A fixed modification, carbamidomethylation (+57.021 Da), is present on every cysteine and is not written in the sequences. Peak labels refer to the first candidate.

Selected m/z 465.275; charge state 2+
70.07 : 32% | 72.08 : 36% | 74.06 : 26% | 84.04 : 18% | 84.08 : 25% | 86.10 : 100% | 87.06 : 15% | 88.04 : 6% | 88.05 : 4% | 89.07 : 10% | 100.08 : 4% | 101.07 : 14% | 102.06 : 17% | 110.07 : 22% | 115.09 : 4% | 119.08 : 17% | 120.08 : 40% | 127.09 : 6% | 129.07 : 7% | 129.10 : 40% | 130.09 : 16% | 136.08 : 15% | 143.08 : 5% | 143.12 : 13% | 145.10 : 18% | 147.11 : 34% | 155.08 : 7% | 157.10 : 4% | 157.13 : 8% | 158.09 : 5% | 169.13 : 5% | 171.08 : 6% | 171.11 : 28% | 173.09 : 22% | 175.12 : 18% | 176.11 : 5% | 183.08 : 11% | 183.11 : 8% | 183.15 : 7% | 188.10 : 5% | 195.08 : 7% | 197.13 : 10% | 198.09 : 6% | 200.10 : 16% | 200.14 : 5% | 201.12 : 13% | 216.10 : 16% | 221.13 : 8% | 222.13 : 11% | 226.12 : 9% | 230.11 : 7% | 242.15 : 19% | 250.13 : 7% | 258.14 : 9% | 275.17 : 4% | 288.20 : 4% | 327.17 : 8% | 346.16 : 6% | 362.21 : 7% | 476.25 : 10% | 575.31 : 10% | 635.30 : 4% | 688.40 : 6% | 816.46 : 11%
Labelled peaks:
147.11  y1
275.17  y2
362.21  y3
476.25  y4
575.31  y5
688.40  y6
816.46  y8
171.11  b2
242.15  b3
129.10  y1-18
130.09  y1-17
258.14  y2-17
230.11  y4-17^2
143.12  a2
72.08  V immonium
84.04  Q-17 immonium
84.08  K-17 immonium
86.10  L/I immonium
87.06  N immonium
101.07  Q immonium
Plausible peptides:
- LGALVNSQK: high
Modified residues: none | Molecular formula: C40H72N12O13 | Explained intensity: 47% | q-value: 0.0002 | From protein: Glutaredoxin 3 (glrx-3, H2KZJ5) | Protein positions: 139-147

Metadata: The study covers Caenorhabditis elegans and Homo sapiens. For digestion, trypsin was used. These are HCD spectra acquired on Q Exactive HF.